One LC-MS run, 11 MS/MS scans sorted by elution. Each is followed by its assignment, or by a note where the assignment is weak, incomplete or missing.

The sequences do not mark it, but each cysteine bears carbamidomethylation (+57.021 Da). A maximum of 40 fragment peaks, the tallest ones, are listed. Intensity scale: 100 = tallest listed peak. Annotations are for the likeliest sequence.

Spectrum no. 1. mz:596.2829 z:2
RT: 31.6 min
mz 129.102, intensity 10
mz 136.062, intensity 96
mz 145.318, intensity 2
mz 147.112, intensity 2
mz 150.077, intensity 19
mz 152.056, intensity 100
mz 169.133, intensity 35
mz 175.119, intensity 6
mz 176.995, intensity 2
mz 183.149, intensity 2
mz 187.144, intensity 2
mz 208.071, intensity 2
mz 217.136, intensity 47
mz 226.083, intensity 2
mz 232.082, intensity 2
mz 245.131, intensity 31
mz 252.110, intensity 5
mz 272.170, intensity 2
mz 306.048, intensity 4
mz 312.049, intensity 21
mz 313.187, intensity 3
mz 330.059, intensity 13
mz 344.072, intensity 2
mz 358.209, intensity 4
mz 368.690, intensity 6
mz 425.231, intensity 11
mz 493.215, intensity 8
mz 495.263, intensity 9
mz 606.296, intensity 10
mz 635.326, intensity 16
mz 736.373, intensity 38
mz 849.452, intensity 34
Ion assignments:
- y1, 147.112
- y4, 495.263
- b2, 245.131
- b3, 358.209
- y1-H2O, 129.102
- y6-H3PO4, 635.326
- y8-H3PO4, 849.452
- y8-H3PO4(2+), 425.231
- b7-H3PO4, 736.373
- b7-H3PO4(2+), 368.690
- a2, 217.136
Suggested sequence: IMITAS[+79.9663]HNPK (strong, 85%) or IMIT[+79.9663]ASHNPK (very weak, 10%)
Error: -0.5 ppm
Peptide ends: one end was not made by the enzyme

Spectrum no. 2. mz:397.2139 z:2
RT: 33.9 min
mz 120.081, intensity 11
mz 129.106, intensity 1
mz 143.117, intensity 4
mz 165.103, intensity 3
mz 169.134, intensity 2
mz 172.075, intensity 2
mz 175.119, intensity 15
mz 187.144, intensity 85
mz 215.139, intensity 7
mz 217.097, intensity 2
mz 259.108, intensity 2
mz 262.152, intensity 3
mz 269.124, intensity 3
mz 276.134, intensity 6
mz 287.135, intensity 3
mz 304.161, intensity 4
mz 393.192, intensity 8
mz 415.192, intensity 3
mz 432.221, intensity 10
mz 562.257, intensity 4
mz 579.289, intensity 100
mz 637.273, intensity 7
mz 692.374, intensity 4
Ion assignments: nothing assigned
Suggested sequence: unknown

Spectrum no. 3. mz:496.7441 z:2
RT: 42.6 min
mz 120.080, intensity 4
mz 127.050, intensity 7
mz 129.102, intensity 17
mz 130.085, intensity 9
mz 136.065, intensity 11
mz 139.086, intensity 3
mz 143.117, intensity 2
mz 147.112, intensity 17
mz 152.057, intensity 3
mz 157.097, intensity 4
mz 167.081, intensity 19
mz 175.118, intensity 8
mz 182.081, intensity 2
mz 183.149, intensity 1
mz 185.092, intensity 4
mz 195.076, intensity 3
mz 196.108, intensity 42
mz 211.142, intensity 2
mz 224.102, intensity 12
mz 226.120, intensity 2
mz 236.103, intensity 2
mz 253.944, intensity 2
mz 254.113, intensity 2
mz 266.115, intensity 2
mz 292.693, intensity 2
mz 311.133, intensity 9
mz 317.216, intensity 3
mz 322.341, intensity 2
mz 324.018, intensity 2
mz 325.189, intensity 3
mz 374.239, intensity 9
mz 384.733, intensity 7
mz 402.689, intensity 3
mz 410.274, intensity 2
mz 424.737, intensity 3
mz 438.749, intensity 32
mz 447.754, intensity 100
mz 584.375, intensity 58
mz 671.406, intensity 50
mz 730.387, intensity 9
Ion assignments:
- y1, 147.112
- y3, 317.216
- y4, 374.239
- y6, 584.375
- y6(2+), 292.693
- y7, 671.406
- y8(2+), 384.733
- y1-H2O, 129.102
- y1-NH3, 130.085
- b2-H3PO4, 127.050
- b3-H3PO4, 224.102
- b4-H3PO4, 311.133
- precursor-H3PO4(2+), 447.754
- internal PS-CO, 157.097
- internal PS-H2O, 167.081
- internal PL-CO, 183.149
- internal PS, 185.092
- internal PL, 211.142
- internal PLGG, 325.189
Suggested sequence: GS[+79.9663]PSPLGGIK (very strong, 99%)
Error: -0.3 ppm
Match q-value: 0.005
Peptide ends: one end was not made by the enzyme

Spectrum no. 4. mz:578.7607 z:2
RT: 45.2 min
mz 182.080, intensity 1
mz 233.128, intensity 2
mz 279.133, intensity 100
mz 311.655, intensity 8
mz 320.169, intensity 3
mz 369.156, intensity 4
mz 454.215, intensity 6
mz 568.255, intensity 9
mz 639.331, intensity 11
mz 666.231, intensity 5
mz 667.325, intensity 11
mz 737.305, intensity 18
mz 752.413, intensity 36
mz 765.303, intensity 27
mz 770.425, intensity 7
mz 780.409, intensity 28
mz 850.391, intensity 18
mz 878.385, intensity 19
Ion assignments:
- y1, 182.080
- y2, 279.133
- b5, 666.231
- b6, 765.303
- b7, 878.385
- b4-H3PO4, 454.215
- b5-H3PO4, 568.255
- b6-H3PO4, 667.325
- b7-H3PO4, 780.409
- a6, 737.305
- a7, 850.391
Suggested sequence: NRNS[+79.9663]NVIPY (very strong, 99%)
Error: -0.5 ppm
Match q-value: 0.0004
Peptide ends: one end was not made by the enzyme

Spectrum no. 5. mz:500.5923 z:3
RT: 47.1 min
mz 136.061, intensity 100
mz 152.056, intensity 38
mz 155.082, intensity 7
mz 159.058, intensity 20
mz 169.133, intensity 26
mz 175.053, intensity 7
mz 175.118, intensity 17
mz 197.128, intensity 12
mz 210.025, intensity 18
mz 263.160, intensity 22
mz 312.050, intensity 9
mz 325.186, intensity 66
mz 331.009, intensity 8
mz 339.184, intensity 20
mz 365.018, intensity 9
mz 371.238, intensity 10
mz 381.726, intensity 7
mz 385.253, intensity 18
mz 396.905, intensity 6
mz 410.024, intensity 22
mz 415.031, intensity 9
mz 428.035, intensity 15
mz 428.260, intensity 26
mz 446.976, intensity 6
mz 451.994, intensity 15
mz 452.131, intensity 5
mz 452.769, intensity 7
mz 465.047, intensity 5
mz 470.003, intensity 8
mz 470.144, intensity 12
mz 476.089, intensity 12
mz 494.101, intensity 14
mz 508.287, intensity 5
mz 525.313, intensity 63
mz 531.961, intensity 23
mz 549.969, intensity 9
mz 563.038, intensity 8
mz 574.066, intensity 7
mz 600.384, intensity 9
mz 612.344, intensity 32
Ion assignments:
- y1, 175.118
- y3, 371.238
- y4, 428.260
- y5, 525.313
- y5(2+), 263.160
- y6, 612.344
- b2, 197.128
- y5-NH3, 508.287
- a2, 169.133
Suggested sequence: PVSVAGS[+79.9663]PLSPGPVR (moderate, 70%) or PVS[+79.9663]VAGSPLSPGPVR (very weak, 15%)

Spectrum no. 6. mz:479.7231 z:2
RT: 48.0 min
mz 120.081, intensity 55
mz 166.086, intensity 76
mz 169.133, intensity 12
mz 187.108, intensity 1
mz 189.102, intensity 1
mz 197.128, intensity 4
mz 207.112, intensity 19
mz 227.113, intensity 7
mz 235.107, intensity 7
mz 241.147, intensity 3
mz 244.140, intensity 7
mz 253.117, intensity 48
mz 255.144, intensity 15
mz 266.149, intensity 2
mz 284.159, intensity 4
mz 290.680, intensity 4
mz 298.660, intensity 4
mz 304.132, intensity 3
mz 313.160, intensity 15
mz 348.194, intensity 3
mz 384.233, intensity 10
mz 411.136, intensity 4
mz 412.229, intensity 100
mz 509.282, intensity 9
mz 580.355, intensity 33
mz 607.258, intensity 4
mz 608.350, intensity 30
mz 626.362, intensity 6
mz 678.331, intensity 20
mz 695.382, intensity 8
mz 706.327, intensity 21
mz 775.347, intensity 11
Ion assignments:
- y1, 166.086
- y2, 253.117
- b2, 244.140
- b3, 411.136
- b5, 607.258
- b5(2+), 304.132
- b6, 706.327
- y2-H2O, 235.107
- b2-NH3, 227.113
- b3-H3PO4, 313.160
- b4-H3PO4, 412.229
- b5-H3PO4, 509.282
- b5-H3PO4(2+), 255.144
- b6-H3PO4, 608.350
- b7-H3PO4, 695.382
- b7-H2O, 775.347
- b7-H3PO4(2+), 348.194
- a6, 678.331
- internal VP-CO, 169.133
- internal VS, 187.108
- internal VP, 197.128
- internal PVS-H2O, 266.149
- internal PVS, 284.159
- immonium F, 120.081
Suggested sequence: SRS[+79.9663]VPVSF (strong, 95%)
Error: -0.5 ppm
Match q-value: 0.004
Peptide ends: one end was not made by the enzyme

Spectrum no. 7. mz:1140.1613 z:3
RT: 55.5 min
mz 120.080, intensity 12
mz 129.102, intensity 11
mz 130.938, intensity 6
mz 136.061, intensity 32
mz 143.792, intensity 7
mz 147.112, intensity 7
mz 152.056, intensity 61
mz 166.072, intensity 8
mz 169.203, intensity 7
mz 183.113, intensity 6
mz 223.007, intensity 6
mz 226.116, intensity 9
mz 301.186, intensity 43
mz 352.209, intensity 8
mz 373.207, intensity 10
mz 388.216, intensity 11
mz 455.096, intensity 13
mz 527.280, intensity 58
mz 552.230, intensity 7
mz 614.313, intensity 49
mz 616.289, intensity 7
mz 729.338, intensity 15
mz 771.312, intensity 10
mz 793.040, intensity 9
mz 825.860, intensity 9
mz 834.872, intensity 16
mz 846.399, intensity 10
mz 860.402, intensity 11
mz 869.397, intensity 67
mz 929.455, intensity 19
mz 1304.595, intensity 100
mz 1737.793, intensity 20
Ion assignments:
- y1, 147.112
- y3, 373.207
- y5, 527.280
- y6, 614.313
- y7, 729.338
- y9, 929.455
- y12, 1304.595
- y1-H2O, 129.102
- b2-NH3, 183.113
Suggested sequence: KALSEEMADTLEEGSASPTS[+79.9663]PDYSLDSPGPEK (very weak, 35%) or KALSEEMADTLEEGSAS[+79.9663]PTSPDYSLDSPGPEK (very weak, 35%) or KALSEEMADTLEEGS[+79.9663]ASPTSPDYSLDSPGPEK (very weak, 5%)

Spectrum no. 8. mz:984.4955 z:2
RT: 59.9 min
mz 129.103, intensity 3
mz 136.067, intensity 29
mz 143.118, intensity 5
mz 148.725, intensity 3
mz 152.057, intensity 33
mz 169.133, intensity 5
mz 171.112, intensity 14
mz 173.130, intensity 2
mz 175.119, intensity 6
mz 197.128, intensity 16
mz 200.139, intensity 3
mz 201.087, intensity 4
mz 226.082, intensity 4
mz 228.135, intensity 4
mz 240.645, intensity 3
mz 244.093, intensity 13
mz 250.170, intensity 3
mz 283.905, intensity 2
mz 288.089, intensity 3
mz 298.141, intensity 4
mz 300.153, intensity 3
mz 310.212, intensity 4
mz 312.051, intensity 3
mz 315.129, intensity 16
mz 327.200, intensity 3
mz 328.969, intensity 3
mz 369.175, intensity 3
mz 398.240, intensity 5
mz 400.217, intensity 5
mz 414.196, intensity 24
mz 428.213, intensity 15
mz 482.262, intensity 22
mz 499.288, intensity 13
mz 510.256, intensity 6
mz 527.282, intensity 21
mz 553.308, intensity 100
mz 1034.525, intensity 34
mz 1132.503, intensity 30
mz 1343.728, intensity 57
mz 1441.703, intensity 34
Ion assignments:
- y1, 175.119
- y5, 553.308
- y10, 1132.503
- y13, 1441.703
- b2, 171.112
- b3, 300.153
- b4, 414.196
- b5, 527.282
- y10-H3PO4, 1034.525
- y13-H3PO4, 1343.728
- b5-NH3, 510.256
- a2, 143.118
- a5, 499.288
- internal PV-CO, 169.133
- internal PV, 197.128
- internal NI-CO, 200.139
- internal AE, 201.087
- internal EN-H2O, 226.082
- internal NI, 228.135
- internal EN, 244.093
- internal IPV, 310.212
- internal AEN, 315.129
- internal AENI, 428.213
Suggested sequence: VAENIPVIPLSDS[+79.9663]PPPSR (moderate, 70%) or VAENIPVIPLS[+79.9663]DSPPPSR (very weak, 15%)

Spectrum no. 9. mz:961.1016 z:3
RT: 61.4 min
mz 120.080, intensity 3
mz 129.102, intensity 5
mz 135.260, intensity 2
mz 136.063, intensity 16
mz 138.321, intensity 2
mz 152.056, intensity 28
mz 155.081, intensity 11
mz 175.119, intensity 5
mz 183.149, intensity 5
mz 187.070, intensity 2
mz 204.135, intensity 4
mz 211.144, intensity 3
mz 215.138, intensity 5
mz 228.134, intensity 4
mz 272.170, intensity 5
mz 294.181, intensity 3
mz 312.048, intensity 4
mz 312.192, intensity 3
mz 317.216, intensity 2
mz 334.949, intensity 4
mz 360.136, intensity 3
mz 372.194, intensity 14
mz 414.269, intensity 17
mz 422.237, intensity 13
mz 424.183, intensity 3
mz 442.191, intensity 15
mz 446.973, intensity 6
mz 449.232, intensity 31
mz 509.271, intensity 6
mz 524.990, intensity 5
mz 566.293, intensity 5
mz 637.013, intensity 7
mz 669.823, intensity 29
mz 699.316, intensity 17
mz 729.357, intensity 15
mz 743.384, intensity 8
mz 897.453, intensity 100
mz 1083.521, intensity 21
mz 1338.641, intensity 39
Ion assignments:
- y1, 175.119
- y2, 272.170
- y7, 743.384
- y7(2+), 372.194
- y9, 897.453
- y9(2+), 449.232
- y11, 1083.521
- y14, 1338.641
- y14(2+), 669.823
- internal PG, 155.081
- internal PL-CO, 183.149
- internal GE, 187.070
- internal PL, 211.144
- internal LT, 215.138
- internal PLT-H2O, 294.181
- internal PLT, 312.192
- internal PGTGE, 442.191
- internal PLTEEE, 699.316
Suggested sequence: SS[+79.9663]LGLSGYPLTEEEPGTGEPGPGGPYPR (very weak, 15%) or SSLGLS[+79.9663]GYPLTEEEPGTGEPGPGGPYPR (very weak, 15%) or S[+79.9663]SLGLSGYPLTEEEPGTGEPGPGGPYPR (very weak, 15%) or SSLGLSGY[+79.9663]PLTEEEPGTGEPGPGGPYPR (very weak, 10%)

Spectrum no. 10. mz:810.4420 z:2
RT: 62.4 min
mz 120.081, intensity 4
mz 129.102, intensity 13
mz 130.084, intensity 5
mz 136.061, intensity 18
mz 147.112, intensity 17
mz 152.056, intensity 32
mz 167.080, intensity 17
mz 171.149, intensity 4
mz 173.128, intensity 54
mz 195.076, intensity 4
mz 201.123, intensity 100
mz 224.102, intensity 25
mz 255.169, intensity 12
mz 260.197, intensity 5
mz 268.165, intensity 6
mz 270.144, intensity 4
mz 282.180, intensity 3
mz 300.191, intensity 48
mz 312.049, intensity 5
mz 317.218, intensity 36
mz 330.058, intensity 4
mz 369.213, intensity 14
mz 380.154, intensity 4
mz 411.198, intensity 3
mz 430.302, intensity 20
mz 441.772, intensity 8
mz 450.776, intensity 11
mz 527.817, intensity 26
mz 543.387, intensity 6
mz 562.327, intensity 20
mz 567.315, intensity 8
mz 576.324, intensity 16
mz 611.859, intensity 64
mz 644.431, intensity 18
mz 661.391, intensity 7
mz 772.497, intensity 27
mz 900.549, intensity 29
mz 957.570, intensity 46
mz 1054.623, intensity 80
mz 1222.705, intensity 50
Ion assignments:
- y1, 147.112
- y2, 260.197
- y3, 317.218
- y4, 430.302
- y5, 543.387
- y6, 644.431
- y7, 772.497
- y8, 900.549
- y8(2+), 450.776
- y9, 957.570
- y10, 1054.623
- y10(2+), 527.817
- b2, 201.123
- b3, 300.191
- y1-H2O, 129.102
- y1-NH3, 130.084
- y8-H2O(2+), 441.772
- y11-H3PO4(2+), 562.327
- y12-H3PO4, 1222.705
- y12-H3PO4(2+), 611.859
- y13-H3PO4(2+), 661.391
- b3-H2O, 282.180
- a2, 173.128
- internal PGQQ, 411.198
Suggested sequence: SLVVS[+79.9663]PGQQTLLGLK (very strong, 99%)
Error: -0.0 ppm
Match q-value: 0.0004
Peptide ends: one end was not made by the enzyme

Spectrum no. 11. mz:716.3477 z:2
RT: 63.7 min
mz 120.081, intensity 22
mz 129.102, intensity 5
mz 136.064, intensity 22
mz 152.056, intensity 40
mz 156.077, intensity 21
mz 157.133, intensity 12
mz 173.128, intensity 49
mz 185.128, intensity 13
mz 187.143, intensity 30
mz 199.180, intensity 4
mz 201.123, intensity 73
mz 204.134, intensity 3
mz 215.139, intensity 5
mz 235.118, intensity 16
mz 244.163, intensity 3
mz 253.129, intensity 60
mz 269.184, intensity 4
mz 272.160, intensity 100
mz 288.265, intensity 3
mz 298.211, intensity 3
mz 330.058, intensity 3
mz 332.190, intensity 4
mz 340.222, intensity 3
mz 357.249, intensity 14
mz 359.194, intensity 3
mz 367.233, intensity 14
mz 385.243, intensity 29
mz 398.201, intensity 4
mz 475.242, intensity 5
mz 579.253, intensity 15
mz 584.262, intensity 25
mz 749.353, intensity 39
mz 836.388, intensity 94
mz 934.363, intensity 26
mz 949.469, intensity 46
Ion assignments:
- y1, 156.077
- y2, 253.129
- y8, 934.363
- b2, 201.123
- b3, 272.160
- b4, 385.243
- y2-H2O, 235.118
- y5-H3PO4, 579.253
- y7-H3PO4, 749.353
- y8-H3PO4, 836.388
- y9-H3PO4, 949.469
- y9-H3PO4(2+), 475.242
- b4-H2O, 367.233
- a2, 173.128
- a3, 244.163
- a4, 357.249
- internal LA-CO, 157.133
- internal LA, 185.128
- internal LAL, 298.211
Suggested sequence: SLALLSGLS[+79.9663]QEPH (very strong, 98%)
Error: +0.1 ppm
Peptide ends: one end was not made by the enzyme

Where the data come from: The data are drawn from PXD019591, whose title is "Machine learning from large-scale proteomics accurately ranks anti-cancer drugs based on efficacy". Species sampled: Homo sapiens. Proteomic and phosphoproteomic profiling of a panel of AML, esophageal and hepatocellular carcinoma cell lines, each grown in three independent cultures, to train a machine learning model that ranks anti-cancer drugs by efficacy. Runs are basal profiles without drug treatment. Sample conditions: material: cancer cell line. Enzymatic digestion was performed using trypsin. Which instrument? Q Exactive Plus.